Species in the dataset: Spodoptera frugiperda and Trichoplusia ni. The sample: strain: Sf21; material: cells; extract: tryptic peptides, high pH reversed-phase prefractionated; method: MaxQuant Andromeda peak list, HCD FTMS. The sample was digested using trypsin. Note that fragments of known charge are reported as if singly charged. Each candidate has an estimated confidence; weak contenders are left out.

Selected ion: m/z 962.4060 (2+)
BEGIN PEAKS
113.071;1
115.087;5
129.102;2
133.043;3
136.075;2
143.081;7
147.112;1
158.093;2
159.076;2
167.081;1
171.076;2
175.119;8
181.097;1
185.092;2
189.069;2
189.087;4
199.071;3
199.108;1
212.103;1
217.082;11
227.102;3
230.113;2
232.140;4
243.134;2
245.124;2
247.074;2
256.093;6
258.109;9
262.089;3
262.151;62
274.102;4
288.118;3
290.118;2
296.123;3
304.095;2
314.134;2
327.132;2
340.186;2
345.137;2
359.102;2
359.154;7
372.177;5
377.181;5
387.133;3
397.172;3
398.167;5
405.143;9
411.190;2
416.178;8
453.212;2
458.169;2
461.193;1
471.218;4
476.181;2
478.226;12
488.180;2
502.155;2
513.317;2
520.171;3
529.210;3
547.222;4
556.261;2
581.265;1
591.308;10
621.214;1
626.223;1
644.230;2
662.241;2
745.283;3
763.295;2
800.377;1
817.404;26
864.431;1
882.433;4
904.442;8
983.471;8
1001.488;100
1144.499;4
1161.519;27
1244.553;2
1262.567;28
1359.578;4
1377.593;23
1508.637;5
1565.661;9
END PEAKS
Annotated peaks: 175.119 -> y1 +R | 262.151 -> y2 +S | 377.181 -> y3 +D | 478.226 -> y4 +T | 591.308 -> y5 +I | 817.404 -> y7 +PE | 904.442 -> y8 +S | 1001.488 -> y9 +P | 1161.519 -> y10 +C[Carbamidomethyl] | 581.265 -> y10^2 | 1262.567 -> y11 +T | 1377.593 -> y12 +D | 1508.637 -> y13 +M | 1565.661 -> y14 +G | 143.081 -> b2 +AA | 258.109 -> b3 +D | 359.154 -> b4 +T | 416.178 -> b5 +G | 547.222 -> b6 +M | 662.241 -> b7 +D | 763.295 -> b8 +T | 158.093 -> y1-NH3 | 245.124 -> y2-NH3 | 800.377 -> y7-NH3 | 983.471 -> y9-H2O | 1144.499 -> y10-NH3 | 1244.553 -> y11-H2O | 1359.578 -> y12-H2O | 398.167 -> b5-H2O | 529.210 -> b6-H2O | 644.230 -> b7-H2O | 745.283 -> b8-H2O | 115.087 -> a2 | 230.113 -> a3 | 159.076 -> internal-TG | 167.081 -> internal-PS-H2O | 185.092 -> internal-PS | 189.069 -> internal-GM | 189.087 -> internal-DT-CO | 199.071 -> internal-DT-H2O | 199.108 -> internal-PE-CO | 217.082 -> internal-DT | 227.102 -> internal-PE | 243.134 -> internal-EI | 247.074 -> internal-MD | 256.093 -> internal-DTG-H2O | 274.102 -> internal-DTG | 288.118 -> internal-ADT | 290.118 -> internal-TGM | 296.123 -> internal-SPE-H2O | 304.095 -> internal-GMD | 314.134 -> internal-SPE | 340.186 -> internal-PEI | 405.143 -> internal-DTGM | 411.190 -> internal-PSPE | 556.261 -> internal-PEITD | 133.043 -> imm C(cam)
Leading candidate: AADTGMDTC[Carbamidomethyl]PSPEITDSR [99%]
Modified residues: carbamidomethylation on C9 | Formula: C75H122N22O33S2 | Monoisotopic mass: 1922.7986 Da | Error: -0.6 ppm | Share of listed intensity explained: 88% | Bond coverage: 15 of 17 | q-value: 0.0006 | Measured neutral mass: 1922.797 Da | Order taken from the database: P12-E13